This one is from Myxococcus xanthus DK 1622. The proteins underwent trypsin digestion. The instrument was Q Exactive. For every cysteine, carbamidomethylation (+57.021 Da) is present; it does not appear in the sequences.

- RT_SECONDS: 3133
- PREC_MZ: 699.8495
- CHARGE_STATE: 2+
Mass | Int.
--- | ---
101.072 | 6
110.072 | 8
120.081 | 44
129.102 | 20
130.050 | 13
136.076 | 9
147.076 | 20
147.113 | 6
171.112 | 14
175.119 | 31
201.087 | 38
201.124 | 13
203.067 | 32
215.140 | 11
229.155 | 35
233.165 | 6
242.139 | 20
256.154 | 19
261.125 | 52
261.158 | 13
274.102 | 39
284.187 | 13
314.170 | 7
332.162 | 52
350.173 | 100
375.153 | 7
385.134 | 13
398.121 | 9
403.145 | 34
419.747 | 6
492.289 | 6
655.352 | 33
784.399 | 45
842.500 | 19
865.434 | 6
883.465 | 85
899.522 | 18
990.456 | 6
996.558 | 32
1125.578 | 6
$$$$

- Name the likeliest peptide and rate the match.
  SDAEIVEYFVAR
ID confidence: 99%
Runners-up: none in contention

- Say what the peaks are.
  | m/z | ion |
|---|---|
| 883.465 | y7 |
| 784.399 | y6 |
| 120.081 | imm. F |
| 274.102 | b3 |
| 201.087 | AE internal |
| 403.145 | b4 |
| 655.352 | y5 |
| 996.558 | y8 |
| 203.067 | b2 |
| 175.119 | y1 |
| 171.112 | VA internal |
| 385.134 | b4-H2O |
| 136.076 | imm. Y |
| 375.153 | a4 |
| 314.170 | AEI internal |
| 1125.578 | y9 |
| 492.289 | y4 |